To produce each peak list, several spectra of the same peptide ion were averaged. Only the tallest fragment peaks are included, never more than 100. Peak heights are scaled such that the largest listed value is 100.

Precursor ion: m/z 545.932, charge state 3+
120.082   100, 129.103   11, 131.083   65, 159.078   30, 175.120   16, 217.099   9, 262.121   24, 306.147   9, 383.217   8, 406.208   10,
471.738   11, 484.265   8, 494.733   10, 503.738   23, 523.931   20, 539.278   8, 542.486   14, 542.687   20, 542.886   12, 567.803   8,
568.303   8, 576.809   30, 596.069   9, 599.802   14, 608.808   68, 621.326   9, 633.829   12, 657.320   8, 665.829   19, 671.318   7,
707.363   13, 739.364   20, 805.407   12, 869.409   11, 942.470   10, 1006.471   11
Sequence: SAFNPLHTM[Oxidation]HTHAR - 0.99
Chemical formula: C70H106N24O20S
Theoretical neutral mass: 1634.7736 Da
Matched intensity: 80%
From protein: Nickel import ATP-binding protein NikD (nikD, P33593)
Position in protein: 90-103
Residues the ladder does not order: S1-A2, P5-L6, T8-M9, H12-A13
Interpreted peaks:
* 175.120 = y1 +R
* 383.217 = y3 +HA
* 484.265 = y4 +T
* 621.326 = y5 +H
* 869.409 = y7 +TM[Oxidation]
* 1006.471 = y8 +H
* 503.738 = y8^2
* 608.808 = y10^2 +PL
* 665.829 = y11^2 +N
* 739.364 = y12^2 +F
* 159.078 = b2 +SA
* 306.147 = b3 +F
* 805.407 = y7-64
* 942.470 = y8-64
* 471.738 = y8-64^2
* 494.733 = y8-18^2
* 576.809 = y10-64^2
* 599.802 = y10-18^2
* 633.829 = y11-64^2
* 657.320 = y11-17^2
* 707.363 = y12-64^2
* 131.083 = a2
* 262.121 = internal-FN
* 120.082 = Imm-F

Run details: Source organism: Escherichia coli. For these spectra the fragmentation method was HCD.